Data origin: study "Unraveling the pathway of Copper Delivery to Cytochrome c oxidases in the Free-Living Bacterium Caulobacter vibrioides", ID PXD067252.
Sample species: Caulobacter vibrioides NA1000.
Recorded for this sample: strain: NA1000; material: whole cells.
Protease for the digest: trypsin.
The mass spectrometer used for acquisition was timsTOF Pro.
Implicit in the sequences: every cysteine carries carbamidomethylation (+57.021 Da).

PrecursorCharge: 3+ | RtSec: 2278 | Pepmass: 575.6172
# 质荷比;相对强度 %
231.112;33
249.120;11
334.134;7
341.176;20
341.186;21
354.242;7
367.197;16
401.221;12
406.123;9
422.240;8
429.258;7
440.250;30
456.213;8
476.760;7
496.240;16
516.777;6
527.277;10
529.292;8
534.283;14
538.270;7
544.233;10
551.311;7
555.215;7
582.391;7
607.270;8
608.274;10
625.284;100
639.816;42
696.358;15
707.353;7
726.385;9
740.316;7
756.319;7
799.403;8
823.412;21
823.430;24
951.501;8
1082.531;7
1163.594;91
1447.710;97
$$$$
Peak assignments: y3+ +YGK (367.197), y4+ +E (496.240), y5+ +E (625.284), y7+ +VV (823.412), y8+ +K (951.501), y10+ +PD (1163.594), y11++ +D (639.816), y12++ +L (696.358), b3+ +EFG (334.134), y5-H2O+ (607.270), b5-H2O+ (544.233), b7-H2O+ (756.319), b10-H2O+ (1082.531), a2+ (249.120), PDKV internal (440.250)
First choice: EFGLDPDKVVEEYGK, 0.99
Chemical formula: C78H117N17O27; Theoretical neutral mass: 1723.8305 Da; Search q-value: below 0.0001; Protein match: Ferritin-like superfamily protein (CCNA_03593, A0A0H3CDI1); Location: 275-289; Organism: Caulobacter vibrioides; Order taken from the database: E1-G3, P6-D7, Y13-K15